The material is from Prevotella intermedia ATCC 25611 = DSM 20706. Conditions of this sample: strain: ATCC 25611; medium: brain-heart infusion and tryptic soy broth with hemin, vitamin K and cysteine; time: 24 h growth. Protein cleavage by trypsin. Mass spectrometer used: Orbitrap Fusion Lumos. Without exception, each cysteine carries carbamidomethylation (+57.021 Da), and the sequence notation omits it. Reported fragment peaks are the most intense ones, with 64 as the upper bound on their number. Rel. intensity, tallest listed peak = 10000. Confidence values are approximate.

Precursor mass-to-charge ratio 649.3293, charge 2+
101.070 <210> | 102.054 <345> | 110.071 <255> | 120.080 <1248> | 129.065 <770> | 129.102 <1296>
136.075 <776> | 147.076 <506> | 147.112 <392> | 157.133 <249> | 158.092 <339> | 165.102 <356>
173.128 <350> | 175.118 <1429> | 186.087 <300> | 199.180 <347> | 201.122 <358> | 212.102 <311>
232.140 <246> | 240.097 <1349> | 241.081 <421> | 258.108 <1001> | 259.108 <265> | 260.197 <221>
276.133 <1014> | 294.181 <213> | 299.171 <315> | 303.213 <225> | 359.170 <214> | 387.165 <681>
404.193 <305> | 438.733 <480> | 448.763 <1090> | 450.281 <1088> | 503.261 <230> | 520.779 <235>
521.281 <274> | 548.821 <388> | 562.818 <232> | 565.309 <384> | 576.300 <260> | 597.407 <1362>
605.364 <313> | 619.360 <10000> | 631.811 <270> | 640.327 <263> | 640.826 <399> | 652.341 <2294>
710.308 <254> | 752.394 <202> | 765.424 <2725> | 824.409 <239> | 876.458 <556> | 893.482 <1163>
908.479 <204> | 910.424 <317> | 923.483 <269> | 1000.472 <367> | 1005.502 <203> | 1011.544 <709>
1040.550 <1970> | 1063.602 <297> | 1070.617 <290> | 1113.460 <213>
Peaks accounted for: [(175.118, "y1 +R"), (303.213, "y2 +K"), (450.281, "y3 +F"), (565.309, "y4 +D"), (652.341, "y5 +S"), (765.424, "y6 +L"), (893.482, "y7 +Q"), (1040.550, "y8 +F"), (520.779, "y8(2+)"), (258.108, "b2 +EQ"), (158.092, "y1-NH3"), (876.458, "y7-NH3"), (438.733, "y7-NH3(2+)"), (576.300, "y9-NH3(2+)"), (240.097, "b2-H2O"), (241.081, "b2-NH3"), (387.165, "b3-H2O"), (102.054, "a1"), (640.327, "prec-H2O(2+)"), (173.128, "internal-LS-CO"), (201.122, "internal-LS"), (276.133, "internal-QF"), (404.193, "internal-QFQ"), (101.070, "immonium Q"), (120.080, "immonium F"), (521.281, "y8(2+) iso1"), (640.826, "prec-H2O(2+) iso1")]
Best match: EQFQLSDFKR
ID confidence: 0.99
Other contenders: none close
PTMs: none
Chemical formula: C58H88N16O18
Explained intensity: 47%
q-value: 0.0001
From protein: Small ribosomal subunit protein uS10 (rpsJ, A0A0H5B636)
Residues: 62-71
Species: Prevotella intermedia
Measured neutral mass: 1296.644 Da